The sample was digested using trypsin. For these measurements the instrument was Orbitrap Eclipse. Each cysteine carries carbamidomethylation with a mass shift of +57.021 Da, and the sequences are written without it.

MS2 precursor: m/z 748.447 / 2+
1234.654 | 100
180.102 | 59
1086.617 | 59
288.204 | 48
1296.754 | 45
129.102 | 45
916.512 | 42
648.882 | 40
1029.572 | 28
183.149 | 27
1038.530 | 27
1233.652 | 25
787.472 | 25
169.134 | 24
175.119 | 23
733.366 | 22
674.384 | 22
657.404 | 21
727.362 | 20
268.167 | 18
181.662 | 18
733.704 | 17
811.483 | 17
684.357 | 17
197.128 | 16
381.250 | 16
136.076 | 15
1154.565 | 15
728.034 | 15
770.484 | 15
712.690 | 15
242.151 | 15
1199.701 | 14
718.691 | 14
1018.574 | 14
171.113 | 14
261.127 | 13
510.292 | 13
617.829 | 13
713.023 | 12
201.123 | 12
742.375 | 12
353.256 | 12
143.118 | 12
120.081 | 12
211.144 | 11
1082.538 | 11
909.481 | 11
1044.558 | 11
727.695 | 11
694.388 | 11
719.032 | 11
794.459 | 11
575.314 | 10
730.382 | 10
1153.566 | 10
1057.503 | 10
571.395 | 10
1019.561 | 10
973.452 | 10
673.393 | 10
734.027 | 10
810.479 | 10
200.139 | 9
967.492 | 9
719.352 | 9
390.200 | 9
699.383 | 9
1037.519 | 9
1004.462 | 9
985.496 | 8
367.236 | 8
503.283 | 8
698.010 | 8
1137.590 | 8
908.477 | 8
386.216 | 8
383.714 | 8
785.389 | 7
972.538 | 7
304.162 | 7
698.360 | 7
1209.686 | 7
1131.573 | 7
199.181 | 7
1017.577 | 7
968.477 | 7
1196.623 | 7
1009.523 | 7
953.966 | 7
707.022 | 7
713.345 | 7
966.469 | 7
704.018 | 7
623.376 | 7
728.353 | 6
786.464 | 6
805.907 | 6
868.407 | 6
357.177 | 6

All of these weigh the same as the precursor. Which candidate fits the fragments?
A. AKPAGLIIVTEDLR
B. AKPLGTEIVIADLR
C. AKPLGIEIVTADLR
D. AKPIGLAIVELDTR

Final answer: C, AKPLGIEIVTADLR. The matched b and y ions number 6 for A, 8 for B, 11 for C and 7 for D.

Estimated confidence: very high, 99%
Peak identities:
m/z 175.119: y1
m/z 200.139: b2
m/z 268.167: int. PLG
m/z 288.204: y2
m/z 381.250: int. PLGI
m/z 510.292: int. PLGIE
m/z 575.314: y5
m/z 623.376: int. PLGIEI
m/z 648.882: y12 2+
m/z 674.384: y6
m/z 787.472: y7
m/z 916.512: y8
m/z 1086.617: y10
m/z 1199.701: y11
m/z 1296.754: y12
Probably co-isolated: IIAQEDDTVEVGGELAVIGDAK (3+), giving y4 390.200, y5 503.283, y7 673.393, y10 972.538